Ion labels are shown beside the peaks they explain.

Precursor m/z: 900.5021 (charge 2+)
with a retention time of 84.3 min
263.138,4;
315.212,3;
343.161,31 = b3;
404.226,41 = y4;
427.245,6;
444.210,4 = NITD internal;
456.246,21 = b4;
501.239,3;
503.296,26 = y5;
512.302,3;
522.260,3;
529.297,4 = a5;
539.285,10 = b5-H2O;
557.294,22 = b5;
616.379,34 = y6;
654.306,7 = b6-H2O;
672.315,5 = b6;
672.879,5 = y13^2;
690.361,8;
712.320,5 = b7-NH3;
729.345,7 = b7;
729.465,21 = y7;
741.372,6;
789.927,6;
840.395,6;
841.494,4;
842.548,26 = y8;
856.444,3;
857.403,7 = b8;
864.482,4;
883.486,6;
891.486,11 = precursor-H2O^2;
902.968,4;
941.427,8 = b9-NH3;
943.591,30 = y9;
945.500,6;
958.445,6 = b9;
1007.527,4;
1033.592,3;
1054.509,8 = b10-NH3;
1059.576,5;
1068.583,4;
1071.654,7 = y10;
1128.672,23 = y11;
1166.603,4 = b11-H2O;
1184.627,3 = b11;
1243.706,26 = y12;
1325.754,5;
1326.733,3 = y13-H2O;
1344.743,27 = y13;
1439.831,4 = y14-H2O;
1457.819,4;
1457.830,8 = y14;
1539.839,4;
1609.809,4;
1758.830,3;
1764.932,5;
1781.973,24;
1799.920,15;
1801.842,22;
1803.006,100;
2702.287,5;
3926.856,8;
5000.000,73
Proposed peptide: DLNITDGQTLLLVGATR (0.90); alternatively DLNLTDGQTLLLVGATR (0.10)
Formula: C77H134N22O27
Matched intensity: 55%
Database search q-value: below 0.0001
Observed mass: 1798.990 Da

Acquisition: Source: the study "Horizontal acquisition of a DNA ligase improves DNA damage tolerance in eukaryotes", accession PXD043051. The analysed material came from Adineta vaga. Recorded for this sample: material: whole animal soluble protein extract. Enzyme: trypsin. MS/MS acquired on timsTOF Pro.